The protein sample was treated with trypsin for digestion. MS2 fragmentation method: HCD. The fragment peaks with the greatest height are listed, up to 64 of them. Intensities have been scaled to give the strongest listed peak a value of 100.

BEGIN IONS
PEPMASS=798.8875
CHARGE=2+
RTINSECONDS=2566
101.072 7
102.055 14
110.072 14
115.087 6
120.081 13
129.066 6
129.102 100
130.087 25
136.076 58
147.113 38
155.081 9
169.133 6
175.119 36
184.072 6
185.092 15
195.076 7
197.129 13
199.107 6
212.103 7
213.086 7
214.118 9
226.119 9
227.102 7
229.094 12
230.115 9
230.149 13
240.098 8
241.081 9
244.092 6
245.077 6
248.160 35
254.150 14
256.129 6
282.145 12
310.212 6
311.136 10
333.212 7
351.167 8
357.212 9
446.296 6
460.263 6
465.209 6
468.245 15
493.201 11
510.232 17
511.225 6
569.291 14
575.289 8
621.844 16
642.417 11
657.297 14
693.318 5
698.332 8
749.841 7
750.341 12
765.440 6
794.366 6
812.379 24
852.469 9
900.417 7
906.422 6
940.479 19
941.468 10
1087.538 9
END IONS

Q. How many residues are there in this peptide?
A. It has 14 residues.

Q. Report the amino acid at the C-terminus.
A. K (lysine).

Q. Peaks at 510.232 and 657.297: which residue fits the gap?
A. The interval measures 147.065 and matches phenylalanine (F), residue mass 147.068.

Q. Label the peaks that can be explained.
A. {"147.11": "y1 +K", "248.16": "y2 +T", "468.25": "y4 +GY", "569.29": "y5 +T", "698.33": "y6 +E", "812.38": "y7 +N", "940.48": "y8 +K", "1087.54": "y9 +F", "282.15": "b3 +(pyro)-QAV", "510.23": "b5 +NN", "657.30": "b6 +F", "129.10": "y1-H2O", "130.09": "y1-NH3", "230.15": "y2-H2O", "794.37": "y7-H2O", "493.20": "b5-NH3", "155.08": "a2", "254.15": "a3", "214.12": "internal VN", "229.09": "internal NN", "244.09": "internal NE", "101.07": "immonium Q", "102.06": "immonium E", "120.08": "immonium F", "136.08": "immonium Y"}

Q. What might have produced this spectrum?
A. (pyro)-QAVNNFKNETGYTK, high

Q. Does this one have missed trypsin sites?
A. 1; cleavage was missed after K7.